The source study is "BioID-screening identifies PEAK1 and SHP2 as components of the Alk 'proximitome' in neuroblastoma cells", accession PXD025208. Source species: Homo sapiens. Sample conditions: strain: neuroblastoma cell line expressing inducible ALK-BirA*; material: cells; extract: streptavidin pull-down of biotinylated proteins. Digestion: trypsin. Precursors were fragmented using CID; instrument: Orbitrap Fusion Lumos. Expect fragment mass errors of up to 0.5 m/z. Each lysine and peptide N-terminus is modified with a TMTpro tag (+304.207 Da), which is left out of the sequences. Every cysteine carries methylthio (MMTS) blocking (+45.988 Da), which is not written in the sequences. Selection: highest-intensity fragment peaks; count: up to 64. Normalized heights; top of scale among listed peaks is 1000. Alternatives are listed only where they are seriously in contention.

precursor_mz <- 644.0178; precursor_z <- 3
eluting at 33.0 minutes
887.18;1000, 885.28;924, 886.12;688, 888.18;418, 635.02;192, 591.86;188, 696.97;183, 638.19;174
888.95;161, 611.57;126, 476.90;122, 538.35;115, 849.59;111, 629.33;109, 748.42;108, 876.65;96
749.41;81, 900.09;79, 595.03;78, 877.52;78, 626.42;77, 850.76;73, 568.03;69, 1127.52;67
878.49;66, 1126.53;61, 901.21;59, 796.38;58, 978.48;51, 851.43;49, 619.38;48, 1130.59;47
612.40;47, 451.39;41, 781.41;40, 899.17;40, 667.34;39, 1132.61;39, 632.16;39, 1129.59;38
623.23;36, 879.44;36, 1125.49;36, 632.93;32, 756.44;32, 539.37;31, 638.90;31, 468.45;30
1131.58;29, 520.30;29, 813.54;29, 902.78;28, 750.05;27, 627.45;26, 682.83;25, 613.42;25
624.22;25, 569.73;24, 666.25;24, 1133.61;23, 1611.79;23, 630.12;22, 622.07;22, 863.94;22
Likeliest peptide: NTVETEREESK (almost certain)
Calculated monoisotopic mass: 1929.0300 Da; Precursor mass error: +0.8 ppm; Explained intensity: 21%; Backbone bonds with an ion: 9 of 10; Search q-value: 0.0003
Labelled peaks:
887.18;1000 <?>, 885.28;924 <?>, 886.12;688 <?>, 888.18;418 <?>, 635.02;192 <?>, 591.86;188 <y7++>, 696.97;183 <b9++ or y9-H2O++>, 638.19;174 <parent-H2O+++>
888.95;161 <?>, 611.57;126 <?>, 476.90;122 <y5++>, 538.35;115 <y2>, 849.59;111 <b5>, 629.33;109 <?>, 748.42;108 <b4>, 876.65;96 <?>
749.41;81 <?>, 900.09;79 <?>, 595.03;78 <?>, 877.52;78 <?>, 626.42;77 <?>, 850.76;73 <b5 13C>, 568.03;69 <b7++>, 1127.52;67 <?>
878.49;66 <?>, 1126.53;61 <?>, 901.21;59 <?>, 796.38;58 <y4>, 978.48;51 <b6>, 851.43;49 <?>, 619.38;48 <b3>, 1130.59;47 <?>
612.40;47 <?>, 451.39;41 <y1>, 781.41;40 <?>, 899.17;40 <?>, 667.34;39 <y3>, 1132.61;39 <?>, 632.16;39 <?>, 1129.59;38 <?>
623.23;36 <?>, 879.44;36 <?>, 1125.49;36 <?>, 632.93;32 <?>, 756.44;32 <y10++>, 539.37;31 <y2 13C>, 638.90;31 <?>, 468.45;30 <?>
1131.58;29 <?>, 520.30;29 <?>, 813.54;29 <?>, 902.78;28 <?>, 750.05;27 <?>, 627.45;26 <?>, 682.83;25 <?>, 613.42;25 <?>
624.22;25 <?>, 569.73;24 <?>, 666.25;24 <?>, 1133.61;23 <?>, 1611.79;23 <?>, 630.12;22 <?>, 622.07;22 <?>, 863.94;22 <?>